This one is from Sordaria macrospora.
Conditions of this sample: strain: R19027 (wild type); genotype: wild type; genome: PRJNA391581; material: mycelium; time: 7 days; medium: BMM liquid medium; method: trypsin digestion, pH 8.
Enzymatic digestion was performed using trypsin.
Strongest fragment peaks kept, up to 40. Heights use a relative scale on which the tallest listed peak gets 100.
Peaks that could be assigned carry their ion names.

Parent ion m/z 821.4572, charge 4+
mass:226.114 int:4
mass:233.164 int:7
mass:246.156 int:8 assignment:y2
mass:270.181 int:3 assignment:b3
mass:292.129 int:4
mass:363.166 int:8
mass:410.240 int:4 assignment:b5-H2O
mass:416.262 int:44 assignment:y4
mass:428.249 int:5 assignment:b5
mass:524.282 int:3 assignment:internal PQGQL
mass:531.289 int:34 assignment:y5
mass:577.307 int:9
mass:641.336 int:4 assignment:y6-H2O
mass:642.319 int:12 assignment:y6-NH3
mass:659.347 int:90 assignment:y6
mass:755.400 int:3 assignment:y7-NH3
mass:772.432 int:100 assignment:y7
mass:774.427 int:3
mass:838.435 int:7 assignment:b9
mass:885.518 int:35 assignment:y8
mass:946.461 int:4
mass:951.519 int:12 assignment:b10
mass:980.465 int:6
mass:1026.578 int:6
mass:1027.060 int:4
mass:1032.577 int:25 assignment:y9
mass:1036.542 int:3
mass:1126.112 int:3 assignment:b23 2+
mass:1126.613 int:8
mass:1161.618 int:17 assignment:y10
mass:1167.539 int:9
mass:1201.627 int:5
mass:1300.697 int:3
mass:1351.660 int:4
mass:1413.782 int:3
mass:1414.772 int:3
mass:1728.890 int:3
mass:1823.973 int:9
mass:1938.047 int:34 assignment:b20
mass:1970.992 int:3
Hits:
1) IVGASPQGQLVAAILHPNGNIAEFLLQDGLAR (prob. 90%)
Molecular formula: C147H240N42O43 | Theoretical neutral mass: 3281.7884 Da | Matched intensity: 81% | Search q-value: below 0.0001 | From protein: Probable endonuclease LCL3 (SMACR_05033, A0A8S9A2R0) | Position in protein: 242-273 | Protein's organism: Sordaria macrospora | Measured neutral mass: 3281.800 Da | Order taken from the database: I1-G3, A4-S5, P6-Q9, V11-N20, I21-A22, G29-L30, A31-R32